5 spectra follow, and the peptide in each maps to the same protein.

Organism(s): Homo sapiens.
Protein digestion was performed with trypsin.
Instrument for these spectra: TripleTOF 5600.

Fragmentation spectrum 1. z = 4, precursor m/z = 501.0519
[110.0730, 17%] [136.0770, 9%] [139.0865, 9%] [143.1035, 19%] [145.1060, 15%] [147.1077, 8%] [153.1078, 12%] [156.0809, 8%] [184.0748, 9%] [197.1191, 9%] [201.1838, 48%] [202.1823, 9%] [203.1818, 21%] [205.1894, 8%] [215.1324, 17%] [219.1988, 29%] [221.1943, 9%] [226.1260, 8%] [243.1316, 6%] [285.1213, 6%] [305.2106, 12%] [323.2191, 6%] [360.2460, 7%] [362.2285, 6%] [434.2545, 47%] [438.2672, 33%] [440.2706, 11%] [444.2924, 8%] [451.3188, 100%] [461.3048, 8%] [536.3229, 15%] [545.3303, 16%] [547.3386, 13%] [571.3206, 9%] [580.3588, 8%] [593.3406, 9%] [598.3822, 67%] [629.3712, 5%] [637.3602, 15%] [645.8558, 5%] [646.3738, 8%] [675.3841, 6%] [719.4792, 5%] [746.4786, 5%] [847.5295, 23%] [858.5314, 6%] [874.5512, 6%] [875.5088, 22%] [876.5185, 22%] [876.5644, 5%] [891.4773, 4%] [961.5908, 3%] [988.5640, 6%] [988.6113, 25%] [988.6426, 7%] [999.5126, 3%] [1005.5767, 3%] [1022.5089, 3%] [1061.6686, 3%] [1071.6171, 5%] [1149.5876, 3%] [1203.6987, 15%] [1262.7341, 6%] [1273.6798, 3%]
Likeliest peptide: [iTRAQ8plex]-RVSVELTNSLFK[iTRAQ8plex]
Reliability: high
Fragment assignments:
[110.0730, 17%][n/a] [136.0770, 9%][n/a] [139.0865, 9%][n/a] [143.1035, 19%][n/a] [145.1060, 15%][n/a] [147.1077, 8%][n/a] [153.1078, 12%][n/a] [156.0809, 8%][n/a] [184.0748, 9%][n/a] [197.1191, 9%][n/a] [201.1838, 48%][n/a] [202.1823, 9%][n/a] [203.1818, 21%][n/a] [205.1894, 8%][n/a] [215.1324, 17%][n/a] [219.1988, 29%][n/a] [221.1943, 9%][n/a] [226.1260, 8%][n/a] [243.1316, 6%][n/a] [285.1213, 6%][n/a] [305.2106, 12%][intact tag] [323.2191, 6%][n/a] [360.2460, 7%][n/a] [362.2285, 6%][n/a] [434.2545, 47%][n/a] [438.2672, 33%][b5++] [440.2706, 11%][n/a] [444.2924, 8%][n/a] [451.3188, 100%][y1] [461.3048, 8%][b1] [536.3229, 15%][b7-H2O++] [545.3303, 16%][b7++] [547.3386, 13%][n/a] [571.3206, 9%][n/a] [580.3588, 8%][n/a] [593.3406, 9%][b8-H2O++] [598.3822, 67%][y2] [629.3712, 5%][n/a] [637.3602, 15%][b9-NH3++] [645.8558, 5%][n/a] [646.3738, 8%][n/a] [675.3841, 6%][n/a] [719.4792, 5%][n/a] [746.4786, 5%][b4] [847.5295, 23%][a5] [858.5314, 6%][n/a] [874.5512, 6%][n/a] [875.5088, 22%][b5] [876.5185, 22%][b5 isotope] [876.5644, 5%][n/a] [891.4773, 4%][n/a] [961.5908, 3%][n/a] [988.5640, 6%][n/a] [988.6113, 25%][b6] [988.6426, 7%][n/a] [999.5126, 3%][n/a] [1005.5767, 3%][n/a] [1022.5089, 3%][n/a] [1061.6686, 3%][n/a] [1071.6171, 5%][n/a] [1149.5876, 3%][n/a] [1203.6987, 15%][b8] [1262.7341, 6%][n/a] [1273.6798, 3%][n/a]

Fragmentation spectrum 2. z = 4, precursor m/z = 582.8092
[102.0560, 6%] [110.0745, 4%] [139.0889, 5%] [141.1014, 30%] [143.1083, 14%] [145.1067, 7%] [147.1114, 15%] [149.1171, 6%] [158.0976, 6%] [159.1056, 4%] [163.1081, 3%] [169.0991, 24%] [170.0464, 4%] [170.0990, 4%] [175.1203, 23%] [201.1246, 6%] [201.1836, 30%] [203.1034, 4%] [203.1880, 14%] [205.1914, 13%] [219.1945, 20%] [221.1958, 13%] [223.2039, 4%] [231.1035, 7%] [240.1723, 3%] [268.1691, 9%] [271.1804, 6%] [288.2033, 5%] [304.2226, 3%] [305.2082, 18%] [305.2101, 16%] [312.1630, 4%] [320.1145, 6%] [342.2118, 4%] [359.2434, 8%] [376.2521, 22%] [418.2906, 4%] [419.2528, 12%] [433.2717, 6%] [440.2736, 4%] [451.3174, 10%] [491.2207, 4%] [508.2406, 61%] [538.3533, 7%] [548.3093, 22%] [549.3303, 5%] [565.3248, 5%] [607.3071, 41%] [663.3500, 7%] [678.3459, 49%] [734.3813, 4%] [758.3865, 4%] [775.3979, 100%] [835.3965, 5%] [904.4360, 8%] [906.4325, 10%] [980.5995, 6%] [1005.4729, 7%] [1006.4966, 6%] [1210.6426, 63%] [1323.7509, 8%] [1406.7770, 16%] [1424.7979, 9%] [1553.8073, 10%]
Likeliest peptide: [iTRAQ8plex]-AGDK[iTRAQ8plex]DDITEPAVC[Methylthio]ALR
Reliability: high
Fragment assignments:
[102.0560, 6%][immonium E] [110.0745, 4%][n/a] [139.0889, 5%][n/a] [141.1014, 30%][int(PA-CO)] [143.1083, 14%][n/a] [145.1067, 7%][n/a] [147.1114, 15%][n/a] [149.1171, 6%][n/a] [158.0976, 6%][n/a] [159.1056, 4%][n/a] [163.1081, 3%][n/a] [169.0991, 24%][int(PA)] [170.0464, 4%][n/a] [170.0990, 4%][n/a] [175.1203, 23%][y1] [201.1246, 6%][n/a] [201.1836, 30%][n/a] [203.1034, 4%][n/a] [203.1880, 14%][n/a] [205.1914, 13%][n/a] [219.1945, 20%][n/a] [221.1958, 13%][n/a] [223.2039, 4%][n/a] [231.1035, 7%][n/a] [240.1723, 3%][n/a] [268.1691, 9%][n/a] [271.1804, 6%][y2-NH3] [288.2033, 5%][y2] [304.2226, 3%][n/a] [305.2082, 18%][n/a] [305.2101, 16%][n/a] [312.1630, 4%][n/a] [320.1145, 6%][n/a] [342.2118, 4%][y3-NH3] [359.2434, 8%][y3] [376.2521, 22%][b1] [418.2906, 4%][n/a] [419.2528, 12%][n/a] [433.2717, 6%][b2] [440.2736, 4%][n/a] [451.3174, 10%][n/a] [491.2207, 4%][n/a] [508.2406, 61%][y4] [538.3533, 7%][n/a] [548.3093, 22%][b5++] [549.3303, 5%][n/a] [565.3248, 5%][n/a] [607.3071, 41%][y5] [663.3500, 7%][n/a] [678.3459, 49%][y6] [734.3813, 4%][n/a] [758.3865, 4%][n/a] [775.3979, 100%][y7] [835.3965, 5%][n/a] [904.4360, 8%][y8] [906.4325, 10%][n/a] [980.5995, 6%][b4] [1005.4729, 7%][y9] [1006.4966, 6%][n/a] [1210.6426, 63%][b6] [1323.7509, 8%][b7] [1406.7770, 16%][b8-H2O] [1424.7979, 9%][b8] [1553.8073, 10%][b9]

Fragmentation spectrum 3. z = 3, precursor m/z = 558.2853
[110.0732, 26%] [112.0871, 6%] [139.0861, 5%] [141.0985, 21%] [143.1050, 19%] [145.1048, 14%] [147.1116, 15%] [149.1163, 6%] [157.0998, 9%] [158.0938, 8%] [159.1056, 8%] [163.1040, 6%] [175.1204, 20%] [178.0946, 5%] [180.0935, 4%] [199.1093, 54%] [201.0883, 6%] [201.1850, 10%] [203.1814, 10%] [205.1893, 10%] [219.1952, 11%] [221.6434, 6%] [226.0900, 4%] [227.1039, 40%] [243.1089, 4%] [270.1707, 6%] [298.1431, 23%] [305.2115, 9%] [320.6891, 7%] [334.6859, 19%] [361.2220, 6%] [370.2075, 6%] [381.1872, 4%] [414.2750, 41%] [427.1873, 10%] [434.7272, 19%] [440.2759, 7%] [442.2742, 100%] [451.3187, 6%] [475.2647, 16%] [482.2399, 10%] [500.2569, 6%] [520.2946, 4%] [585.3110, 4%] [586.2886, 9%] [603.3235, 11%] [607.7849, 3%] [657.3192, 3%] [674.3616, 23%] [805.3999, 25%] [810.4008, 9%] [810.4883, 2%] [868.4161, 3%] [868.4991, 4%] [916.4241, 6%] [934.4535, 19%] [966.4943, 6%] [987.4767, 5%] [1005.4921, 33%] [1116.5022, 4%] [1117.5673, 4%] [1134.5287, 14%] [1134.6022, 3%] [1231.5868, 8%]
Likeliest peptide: [iTRAQ8plex]-HPEAEMAQNSVR
Reliability: high
Fragment assignments:
[110.0732, 26%][immonium H] [112.0871, 6%][immonium R-NH3] [139.0861, 5%][n/a] [141.0985, 21%][n/a] [143.1050, 19%][n/a] [145.1048, 14%][n/a] [147.1116, 15%][n/a] [149.1163, 6%][n/a] [157.0998, 9%][n/a] [158.0938, 8%][y1-NH3] [159.1056, 8%][n/a] [163.1040, 6%][n/a] [175.1204, 20%][y1] [178.0946, 5%][n/a] [180.0935, 4%][n/a] [199.1093, 54%][int(PE-CO)] [201.0883, 6%][int(EA)] [201.1850, 10%][n/a] [203.1814, 10%][n/a] [205.1893, 10%][n/a] [219.1952, 11%][n/a] [221.6434, 6%][b1++] [226.0900, 4%][n/a] [227.1039, 40%][int(PE)] [243.1089, 4%][int(QN)] [270.1707, 6%][b2++] [298.1431, 23%][int(PEA)] [305.2115, 9%][n/a] [320.6891, 7%][n/a] [334.6859, 19%][b3++] [361.2220, 6%][y3] [370.2075, 6%][b4++] [381.1872, 4%][n/a] [414.2750, 41%][a1] [427.1873, 10%][int(PEAE)] [434.7272, 19%][b5++] [440.2759, 7%][n/a] [442.2742, 100%][b1] [451.3187, 6%][n/a] [475.2647, 16%][y4] [482.2399, 10%][n/a] [500.2569, 6%][b6++] [520.2946, 4%][n/a] [585.3110, 4%][y5-H2O] [586.2886, 9%][y5-NH3] [603.3235, 11%][y5] [607.7849, 3%][y11-NH3++] [657.3192, 3%][n/a] [674.3616, 23%][y6] [805.3999, 25%][y7] [810.4008, 9%][n/a] [810.4883, 2%][n/a] [868.4161, 3%][n/a] [868.4991, 4%][n/a] [916.4241, 6%][y8-H2O] [934.4535, 19%][y8] [966.4943, 6%][n/a] [987.4767, 5%][y9-H2O] [1005.4921, 33%][y9] [1116.5022, 4%][y10-H2O] [1117.5673, 4%][n/a] [1134.5287, 14%][y10] [1134.6022, 3%][n/a] [1231.5868, 8%][y11]

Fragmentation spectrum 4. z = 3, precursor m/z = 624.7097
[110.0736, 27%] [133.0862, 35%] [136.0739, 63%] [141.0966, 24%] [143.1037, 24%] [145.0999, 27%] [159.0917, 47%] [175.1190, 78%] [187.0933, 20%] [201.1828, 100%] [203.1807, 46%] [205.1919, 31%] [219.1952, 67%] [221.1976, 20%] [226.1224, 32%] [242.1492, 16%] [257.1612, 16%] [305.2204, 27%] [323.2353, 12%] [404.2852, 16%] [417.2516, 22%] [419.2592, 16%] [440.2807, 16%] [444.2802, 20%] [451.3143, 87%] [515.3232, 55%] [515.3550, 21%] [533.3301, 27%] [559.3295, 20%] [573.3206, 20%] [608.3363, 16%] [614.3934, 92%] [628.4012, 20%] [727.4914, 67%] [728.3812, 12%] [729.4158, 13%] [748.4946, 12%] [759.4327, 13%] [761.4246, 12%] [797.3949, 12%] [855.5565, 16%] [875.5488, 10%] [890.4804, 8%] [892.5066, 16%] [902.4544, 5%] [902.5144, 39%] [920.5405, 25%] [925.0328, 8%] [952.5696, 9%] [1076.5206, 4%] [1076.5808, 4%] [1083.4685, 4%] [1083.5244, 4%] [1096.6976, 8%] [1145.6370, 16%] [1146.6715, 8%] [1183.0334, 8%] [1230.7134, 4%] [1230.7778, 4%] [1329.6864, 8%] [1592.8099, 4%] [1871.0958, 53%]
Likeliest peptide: [iTRAQ8plex]-RALMGSPQLVAAVVR
Reliability: high
Fragment assignments:
[110.0736, 27%][n/a] [133.0862, 35%][n/a] [136.0739, 63%][n/a] [141.0966, 24%][n/a] [143.1037, 24%][n/a] [145.0999, 27%][n/a] [159.0917, 47%][n/a] [175.1190, 78%][y1] [187.0933, 20%][n/a] [201.1828, 100%][n/a] [203.1807, 46%][n/a] [205.1919, 31%][n/a] [219.1952, 67%][n/a] [221.1976, 20%][n/a] [226.1224, 32%][n/a] [242.1492, 16%][int(VAA)] [257.1612, 16%][y2-NH3] [305.2204, 27%][n/a] [323.2353, 12%][n/a] [404.2852, 16%][n/a] [417.2516, 22%][b5++] [419.2592, 16%][n/a] [440.2807, 16%][n/a] [444.2802, 20%][n/a] [451.3143, 87%][n/a] [515.3232, 55%][y5] [515.3550, 21%][n/a] [533.3301, 27%][n/a] [559.3295, 20%][n/a] [573.3206, 20%][b8++] [608.3363, 16%][n/a] [614.3934, 92%][y6] [628.4012, 20%][b3-NH3] [727.4914, 67%][y7] [728.3812, 12%][n/a] [729.4158, 13%][n/a] [748.4946, 12%][n/a] [759.4327, 13%][n/a] [761.4246, 12%][n/a] [797.3949, 12%][n/a] [855.5565, 16%][y8] [875.5488, 10%][n/a] [890.4804, 8%][n/a] [892.5066, 16%][n/a] [902.4544, 5%][n/a] [902.5144, 39%][b6-H2O] [920.5405, 25%][b6] [925.0328, 8%][n/a] [952.5696, 9%][n/a] [1076.5206, 4%][n/a] [1076.5808, 4%][n/a] [1083.4685, 4%][n/a] [1083.5244, 4%][n/a] [1096.6976, 8%][n/a] [1145.6370, 16%][b8] [1146.6715, 8%][n/a] [1183.0334, 8%][n/a] [1230.7134, 4%][n/a] [1230.7778, 4%][n/a] [1329.6864, 8%][n/a] [1592.8099, 4%][n/a] [1871.0958, 53%][n/a]

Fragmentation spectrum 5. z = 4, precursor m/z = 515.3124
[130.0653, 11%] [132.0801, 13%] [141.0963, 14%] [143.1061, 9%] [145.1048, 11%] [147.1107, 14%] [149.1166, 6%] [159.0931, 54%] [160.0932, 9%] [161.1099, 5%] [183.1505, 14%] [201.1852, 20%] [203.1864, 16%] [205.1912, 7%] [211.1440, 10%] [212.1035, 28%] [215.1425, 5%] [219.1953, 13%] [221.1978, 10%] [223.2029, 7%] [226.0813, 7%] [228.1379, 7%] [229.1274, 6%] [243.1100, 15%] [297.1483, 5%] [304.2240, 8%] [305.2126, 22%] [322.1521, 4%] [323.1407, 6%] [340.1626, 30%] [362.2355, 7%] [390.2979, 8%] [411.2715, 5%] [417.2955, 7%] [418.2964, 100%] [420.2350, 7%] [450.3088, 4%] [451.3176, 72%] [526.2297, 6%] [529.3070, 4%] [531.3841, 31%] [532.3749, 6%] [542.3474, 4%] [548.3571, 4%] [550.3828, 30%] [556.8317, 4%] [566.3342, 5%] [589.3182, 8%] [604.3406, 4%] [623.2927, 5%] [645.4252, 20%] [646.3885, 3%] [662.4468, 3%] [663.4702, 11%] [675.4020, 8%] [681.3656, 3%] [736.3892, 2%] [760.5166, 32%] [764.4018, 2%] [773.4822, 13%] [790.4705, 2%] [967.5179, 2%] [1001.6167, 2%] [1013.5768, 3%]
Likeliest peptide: [iTRAQ8plex]-LLNQPNQWPLVK[iTRAQ8plex]
Reliability: high
Fragment assignments:
[130.0653, 11%][n/a] [132.0801, 13%][n/a] [141.0963, 14%][n/a] [143.1061, 9%][n/a] [145.1048, 11%][n/a] [147.1107, 14%][n/a] [149.1166, 6%][n/a] [159.0931, 54%][immonium W] [160.0932, 9%][n/a] [161.1099, 5%][n/a] [183.1505, 14%][int(PL-CO)] [201.1852, 20%][n/a] [203.1864, 16%][n/a] [205.1912, 7%][n/a] [211.1440, 10%][int(PL)] [212.1035, 28%][int(PN)] [215.1425, 5%][n/a] [219.1953, 13%][n/a] [221.1978, 10%][n/a] [223.2029, 7%][n/a] [226.0813, 7%][n/a] [228.1379, 7%][n/a] [229.1274, 6%][n/a] [243.1100, 15%][int(NQ)] [297.1483, 5%][n/a] [304.2240, 8%][n/a] [305.2126, 22%][intact tag] [322.1521, 4%][n/a] [323.1407, 6%][n/a] [340.1626, 30%][int(NQP)] [362.2355, 7%][n/a] [390.2979, 8%][a1] [411.2715, 5%][n/a] [417.2955, 7%][n/a] [418.2964, 100%][b1] [420.2350, 7%][n/a] [450.3088, 4%][n/a] [451.3176, 72%][y1] [526.2297, 6%][n/a] [529.3070, 4%][n/a] [531.3841, 31%][b2] [532.3749, 6%][y2-H2O] [542.3474, 4%][n/a] [548.3571, 4%][n/a] [550.3828, 30%][y2] [556.8317, 4%][n/a] [566.3342, 5%][n/a] [589.3182, 8%][n/a] [604.3406, 4%][n/a] [623.2927, 5%][int(PNQWP)] [645.4252, 20%][b3] [646.3885, 3%][n/a] [662.4468, 3%][n/a] [663.4702, 11%][y3] [675.4020, 8%][n/a] [681.3656, 3%][n/a] [736.3892, 2%][n/a] [760.5166, 32%][y4] [764.4018, 2%][n/a] [773.4822, 13%][b4] [790.4705, 2%][n/a] [967.5179, 2%][n/a] [1001.6167, 2%][n/a] [1013.5768, 3%][n/a]

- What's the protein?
  Junction plakoglobin (JUP, P14923).

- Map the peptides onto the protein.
  RALMGSPQLVAAVVR (177-191), AGDKDDITEPAVCALR (445-460), HPEAEMAQNSVR (466-477), LLNQPNQWPLVK (488-499), RVSVELTNSLFK (663-674).

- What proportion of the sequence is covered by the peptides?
  Coverage = 67/745 residues = 9%.